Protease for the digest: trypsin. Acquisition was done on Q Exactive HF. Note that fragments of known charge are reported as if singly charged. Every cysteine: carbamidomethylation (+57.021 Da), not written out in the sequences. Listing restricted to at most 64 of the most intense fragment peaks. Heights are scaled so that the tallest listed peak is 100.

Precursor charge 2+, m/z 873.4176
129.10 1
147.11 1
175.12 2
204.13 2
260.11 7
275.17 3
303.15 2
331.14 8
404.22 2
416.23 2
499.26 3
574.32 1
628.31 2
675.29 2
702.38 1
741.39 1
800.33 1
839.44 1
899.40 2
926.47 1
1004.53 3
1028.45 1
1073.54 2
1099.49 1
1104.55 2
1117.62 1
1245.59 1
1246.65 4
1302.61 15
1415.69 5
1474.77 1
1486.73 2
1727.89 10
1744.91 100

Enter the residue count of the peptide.
The peptide has 18 residues.

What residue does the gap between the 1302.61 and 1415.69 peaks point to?
For a gap of 113.08, the match is leucine or isoleucine (L/I), with residue mass 113.08.

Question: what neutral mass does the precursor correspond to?
M = (m/z − 1.00728) × 2 = 1744.821 Da.

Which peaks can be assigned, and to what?
y1 +K (147.11), y2 +G (204.13), y3 +A (275.17), y4 +E (404.22), y6 +AV (574.32), y7 +Q (702.38), y8 +H (839.44), y9 +S (926.47), y10 +F (1073.54), y12 +GD (1245.59), y13 +G (1302.61), y14 +I (1415.69), y15 +A (1486.73), b3 +AGM (260.11), b4 +A (331.14), y1-18 (129.10), a4 (303.15)

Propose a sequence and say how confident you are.
1) AGMAIGGDFSHQAVEAGK (very strong)

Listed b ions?
b3 and b4.

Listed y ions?
y1, y2, y3, y4, y6, y7, y8, y9, y10, y12, y13, y14 and y15.

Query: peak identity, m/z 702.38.
It is y7 at m/z 702.38: the last 7 residues (QAVEAGK), charge 1+.

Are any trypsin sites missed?
The peptide contains none.